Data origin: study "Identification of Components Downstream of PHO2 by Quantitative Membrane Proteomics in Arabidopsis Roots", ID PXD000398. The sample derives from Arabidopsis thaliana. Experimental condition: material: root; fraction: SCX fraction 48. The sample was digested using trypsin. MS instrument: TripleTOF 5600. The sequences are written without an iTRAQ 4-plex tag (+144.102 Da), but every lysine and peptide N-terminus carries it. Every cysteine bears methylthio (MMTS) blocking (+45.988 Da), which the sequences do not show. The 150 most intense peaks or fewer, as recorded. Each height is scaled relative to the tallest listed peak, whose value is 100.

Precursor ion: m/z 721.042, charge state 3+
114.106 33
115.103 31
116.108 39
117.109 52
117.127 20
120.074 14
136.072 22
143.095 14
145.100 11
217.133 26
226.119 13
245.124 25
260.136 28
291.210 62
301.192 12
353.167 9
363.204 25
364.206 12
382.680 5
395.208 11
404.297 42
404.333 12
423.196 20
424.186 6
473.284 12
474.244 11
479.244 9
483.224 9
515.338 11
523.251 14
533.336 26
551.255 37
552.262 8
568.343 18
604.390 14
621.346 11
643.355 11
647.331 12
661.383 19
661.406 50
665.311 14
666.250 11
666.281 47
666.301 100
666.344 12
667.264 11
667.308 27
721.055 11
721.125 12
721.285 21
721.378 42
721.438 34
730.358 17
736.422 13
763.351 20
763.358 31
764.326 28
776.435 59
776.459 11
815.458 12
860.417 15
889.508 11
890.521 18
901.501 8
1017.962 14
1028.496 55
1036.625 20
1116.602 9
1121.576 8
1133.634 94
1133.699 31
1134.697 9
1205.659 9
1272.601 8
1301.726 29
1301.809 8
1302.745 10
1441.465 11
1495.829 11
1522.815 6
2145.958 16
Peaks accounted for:
291.210 → y1 +K
404.297 → y2 +L
533.336 → y3 +E
604.390 → y4 +A
661.406 → y5 +G
776.435 → y6 +D
889.508 → y7 +I
1133.634 → y9 +PF
1301.726 → y11 +PA
1495.829 → y13 +PP
260.136 → b1 +D
423.196 → b2 +Y
551.255 → b3 +Q
666.281 → b4 +D
763.351 → b5 +P
1028.496 → b8 +PPA
1272.601 → b10 +PF
515.338 → y3-H2O
1116.602 → y9-NH3
395.208 → a2
363.204 → internal-PPPA
114.106 → reporter
115.103 → reporter
116.108 → reporter
117.109 → reporter
364.206 → internal-PPPA+i
552.262 → b3+i
First choice: DYQDPPPAPFIDGAELK
ID confidence: confident, 99%
PTMs: only the fixed ones; Formula: C94[13C]6H149N21[15N]2O30; Monoisotopic mass: 2160.0983 Da; Share of listed intensity explained: 48%; Bonds covered: 14 of 16; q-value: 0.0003; Neutral mass: 2160.104 Da